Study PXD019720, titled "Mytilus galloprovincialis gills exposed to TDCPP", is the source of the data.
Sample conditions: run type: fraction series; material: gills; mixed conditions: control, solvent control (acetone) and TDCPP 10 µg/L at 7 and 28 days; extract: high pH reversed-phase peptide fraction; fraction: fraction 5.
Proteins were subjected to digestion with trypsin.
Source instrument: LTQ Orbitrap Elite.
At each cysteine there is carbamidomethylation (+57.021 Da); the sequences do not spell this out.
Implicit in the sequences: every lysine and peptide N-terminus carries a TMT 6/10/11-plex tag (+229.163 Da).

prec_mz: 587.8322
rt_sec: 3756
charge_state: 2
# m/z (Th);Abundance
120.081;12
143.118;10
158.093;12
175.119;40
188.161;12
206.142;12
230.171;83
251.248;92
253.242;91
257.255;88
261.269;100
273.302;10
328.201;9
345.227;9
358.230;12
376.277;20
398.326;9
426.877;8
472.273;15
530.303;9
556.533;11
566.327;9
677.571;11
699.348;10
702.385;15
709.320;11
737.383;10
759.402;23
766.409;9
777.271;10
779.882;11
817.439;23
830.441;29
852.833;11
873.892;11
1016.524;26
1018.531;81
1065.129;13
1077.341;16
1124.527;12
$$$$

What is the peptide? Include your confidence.
1) QNMVGAAVR | 99%

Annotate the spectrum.
y1-NH3+	158.093
y1+	175.119
cleaved tag	230.171
y3-NH3+	328.201
y3+	345.227
b1+	358.230
b2+	472.273
b4+	702.385
b5+	759.402
y8+	817.439
b6+	830.441

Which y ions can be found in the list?
y1, y3 and y8.

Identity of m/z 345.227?
Peak m/z 345.227 -> y3+: the last 3 residues (AVR), charge 1+.

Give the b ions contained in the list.
b1, b2, b4, b5 and b6.